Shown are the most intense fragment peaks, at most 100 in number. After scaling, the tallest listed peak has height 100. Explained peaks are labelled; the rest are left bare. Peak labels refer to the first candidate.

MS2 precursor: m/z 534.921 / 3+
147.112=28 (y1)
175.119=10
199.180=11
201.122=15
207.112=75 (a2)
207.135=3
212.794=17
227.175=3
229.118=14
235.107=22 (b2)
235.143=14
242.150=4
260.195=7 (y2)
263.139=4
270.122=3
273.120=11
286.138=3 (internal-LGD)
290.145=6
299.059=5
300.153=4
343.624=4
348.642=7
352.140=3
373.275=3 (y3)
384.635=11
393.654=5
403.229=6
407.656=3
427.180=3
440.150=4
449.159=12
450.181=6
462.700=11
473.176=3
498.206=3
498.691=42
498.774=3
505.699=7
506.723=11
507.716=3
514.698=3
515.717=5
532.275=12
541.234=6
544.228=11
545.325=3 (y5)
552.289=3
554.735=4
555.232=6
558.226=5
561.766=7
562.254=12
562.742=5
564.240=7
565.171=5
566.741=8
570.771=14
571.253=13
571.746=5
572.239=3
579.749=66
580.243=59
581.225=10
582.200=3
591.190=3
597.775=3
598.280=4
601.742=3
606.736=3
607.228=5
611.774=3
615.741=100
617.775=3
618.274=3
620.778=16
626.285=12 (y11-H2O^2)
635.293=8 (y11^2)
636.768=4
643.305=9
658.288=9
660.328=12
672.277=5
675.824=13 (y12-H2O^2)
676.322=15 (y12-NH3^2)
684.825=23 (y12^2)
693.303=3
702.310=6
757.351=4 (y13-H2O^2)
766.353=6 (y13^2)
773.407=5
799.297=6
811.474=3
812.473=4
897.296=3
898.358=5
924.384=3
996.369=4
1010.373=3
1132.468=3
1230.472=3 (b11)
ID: AYVEANQMLGDLIK + a calcium ion in place of two protons (+37.947 Da) (site open), strong, 90%
From protein: Pyruvate carboxylase, mitochondrial (PC, P11498); Residues: 893-906; Measured neutral mass: 1601.741 Da

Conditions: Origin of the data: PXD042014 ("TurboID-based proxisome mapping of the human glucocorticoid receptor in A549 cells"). The sample under study is from Homo sapiens. Sample conditions: strain: A549; material: cells; extract: streptavidin pull-down of biotinylated proteins. Digested with trypsin. The spectra come from Q Exactive HF, and fragmentation was by HCD.